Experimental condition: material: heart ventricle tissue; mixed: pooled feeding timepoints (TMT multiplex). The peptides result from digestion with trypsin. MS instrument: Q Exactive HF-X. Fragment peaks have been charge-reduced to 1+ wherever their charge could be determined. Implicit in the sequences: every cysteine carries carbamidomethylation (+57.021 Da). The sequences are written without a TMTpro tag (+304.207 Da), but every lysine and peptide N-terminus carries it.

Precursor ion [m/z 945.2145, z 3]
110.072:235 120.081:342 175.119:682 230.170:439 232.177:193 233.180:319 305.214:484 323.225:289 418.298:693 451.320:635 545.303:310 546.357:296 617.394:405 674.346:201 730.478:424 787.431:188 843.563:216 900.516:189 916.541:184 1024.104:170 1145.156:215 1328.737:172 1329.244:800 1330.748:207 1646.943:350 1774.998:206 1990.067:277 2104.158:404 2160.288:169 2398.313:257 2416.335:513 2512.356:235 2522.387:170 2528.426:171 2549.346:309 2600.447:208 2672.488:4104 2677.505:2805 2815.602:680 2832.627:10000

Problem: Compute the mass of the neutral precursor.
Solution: Mass (neutral) 2832.622 Da, computed as (m/z − 1.00728) × 3.

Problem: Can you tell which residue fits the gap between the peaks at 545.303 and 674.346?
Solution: Observed difference: 129.043. Matching residue: glutamate (E). Residue mass: 129.043.

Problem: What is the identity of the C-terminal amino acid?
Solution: Arginine, R.

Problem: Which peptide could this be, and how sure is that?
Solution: LQALLSEQANKELLEQLER
Reliability: very high, 99%

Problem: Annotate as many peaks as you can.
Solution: 175.119 is y1 | 305.214 is whole tag | 418.298 is b1 | 545.303 is y4 | 546.357 is b2 | 617.394 is b3 | 674.346 is y5 | 730.478 is b4 | 787.431 is y6 | 843.563 is b5 | 900.516 is y7 | 1024.104 is b13++ | 1646.943 is y11 | 1774.998 is y12 | 2104.158 is y15 | 2160.288 is b14 | 2398.313 is y18-H2O | 2416.335 is y18

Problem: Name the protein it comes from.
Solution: Kinectin isoform X1 (KTN1, A0A9F2NVD8), residues 720 to 738.

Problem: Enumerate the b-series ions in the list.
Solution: b1, b2, b3, b4, b5, b13 and b14.

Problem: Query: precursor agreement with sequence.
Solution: The error is +0.4 ppm, given a calculated m/z of 945.2141.